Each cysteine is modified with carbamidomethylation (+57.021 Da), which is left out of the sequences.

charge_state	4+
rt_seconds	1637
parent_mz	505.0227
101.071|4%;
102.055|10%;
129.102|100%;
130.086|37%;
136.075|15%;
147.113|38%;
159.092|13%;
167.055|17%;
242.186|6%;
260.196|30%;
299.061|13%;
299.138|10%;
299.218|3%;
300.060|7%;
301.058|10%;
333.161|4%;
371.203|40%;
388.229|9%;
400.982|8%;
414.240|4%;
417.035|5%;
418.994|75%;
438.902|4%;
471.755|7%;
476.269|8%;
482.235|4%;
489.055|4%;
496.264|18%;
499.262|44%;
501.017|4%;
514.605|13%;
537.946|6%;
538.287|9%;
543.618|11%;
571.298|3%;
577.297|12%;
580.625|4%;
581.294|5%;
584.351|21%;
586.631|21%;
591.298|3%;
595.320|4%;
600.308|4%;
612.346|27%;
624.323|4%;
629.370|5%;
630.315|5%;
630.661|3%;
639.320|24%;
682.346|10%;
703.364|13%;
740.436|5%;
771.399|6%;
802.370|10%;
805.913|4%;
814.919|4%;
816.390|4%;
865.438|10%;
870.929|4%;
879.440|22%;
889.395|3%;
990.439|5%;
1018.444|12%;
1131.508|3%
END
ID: RVDQLKSDQSRLDSELK (99%)
Elemental formula: C83H145N27O31; Calculated monoisotopic mass: 2016.0600 Da; Cleavages seen: 11 of 16; Protein: Keratin, type II cytoskeletal 1 (KRT1, P04264); Position in protein: 241-257; Neutral mass: 2016.062 Da
Identified fragments:
imm. Q	101.071
imm. E	102.055
y1-18	129.102
y1-17	130.086
y1	147.113
y2-18	242.186
y2	260.196
b3	371.203
b7^2+	414.240
b8^2+	471.755
y4	476.269
b4-17	482.235
b4	499.262
b13^3+	514.605
y9^2+	538.287
b14^3+	543.618
a5	584.351
b15^3+	586.631
y5	591.298
b5-17	595.320
b5	612.346
b16^3+	624.323
y11-18^2+	630.315
y11^2+	639.320
y12^2+	703.364
b6	740.436
b13^2+	771.399
b14-18^2+	805.913
b14^2+	814.919
b15-17^2+	870.929
b15^2+	879.440

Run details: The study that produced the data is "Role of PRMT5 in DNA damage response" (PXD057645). Taxonomy: Homo sapiens. Sample details: treatment: untreated. Digestion enzyme: trypsin. Acquisition: HCD on Orbitrap Exploris 240.